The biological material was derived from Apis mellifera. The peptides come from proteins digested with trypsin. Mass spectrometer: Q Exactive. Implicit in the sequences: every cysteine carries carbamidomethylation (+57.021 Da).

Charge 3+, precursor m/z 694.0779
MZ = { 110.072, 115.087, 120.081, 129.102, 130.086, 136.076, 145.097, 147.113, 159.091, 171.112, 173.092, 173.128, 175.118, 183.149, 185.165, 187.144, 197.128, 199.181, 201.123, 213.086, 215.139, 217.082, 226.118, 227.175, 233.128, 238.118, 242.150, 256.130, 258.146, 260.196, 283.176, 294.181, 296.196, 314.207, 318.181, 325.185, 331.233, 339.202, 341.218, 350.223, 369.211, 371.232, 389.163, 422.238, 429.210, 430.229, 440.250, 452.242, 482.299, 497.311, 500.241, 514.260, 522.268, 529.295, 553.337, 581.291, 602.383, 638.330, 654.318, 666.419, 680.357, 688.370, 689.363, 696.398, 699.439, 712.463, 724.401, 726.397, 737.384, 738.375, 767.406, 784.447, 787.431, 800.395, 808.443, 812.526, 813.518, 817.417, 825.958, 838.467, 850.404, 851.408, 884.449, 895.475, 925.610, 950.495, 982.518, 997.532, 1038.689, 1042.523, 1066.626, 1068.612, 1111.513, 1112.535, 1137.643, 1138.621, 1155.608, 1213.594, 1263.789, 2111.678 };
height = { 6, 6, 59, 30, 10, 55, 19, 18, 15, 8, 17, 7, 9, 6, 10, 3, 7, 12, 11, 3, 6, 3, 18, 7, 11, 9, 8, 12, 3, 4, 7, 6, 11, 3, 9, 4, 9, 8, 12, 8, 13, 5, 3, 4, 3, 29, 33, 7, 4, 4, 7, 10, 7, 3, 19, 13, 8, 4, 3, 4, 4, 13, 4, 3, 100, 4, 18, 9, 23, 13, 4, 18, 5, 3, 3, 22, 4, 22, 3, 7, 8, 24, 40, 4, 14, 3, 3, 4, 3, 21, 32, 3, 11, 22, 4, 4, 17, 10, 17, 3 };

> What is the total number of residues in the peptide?
The peptide has 20 residues.

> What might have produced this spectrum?
LGFAGNKEPQLIIPSAIAIK - 0.99

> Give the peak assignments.
y7 699.439
imm. F 120.081
int. PSAIA 440.250
y1-H2O 129.102
y8 812.526
b8 817.417
b10 1042.523
int. PSAIAI 553.337
y1 147.113
b11 1155.608
y12 1263.789
y9 925.610
b7 688.370
int. IPSA 369.211
y7-H2O(2+) 341.218
int. PSA 256.130
y1-NH3 130.086
b3 318.181
int. PSA-H2O 238.118
y3 331.233
y7(2+) 350.223
b2 171.112
int. PQL 339.202
y6 602.383
y2 260.196
y10 1038.689
int. GNKE 429.210
y3-NH3 314.207
b8-NH3 800.395

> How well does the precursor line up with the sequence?
That is an error of +1.3 ppm, since the calculated m/z is 694.0770.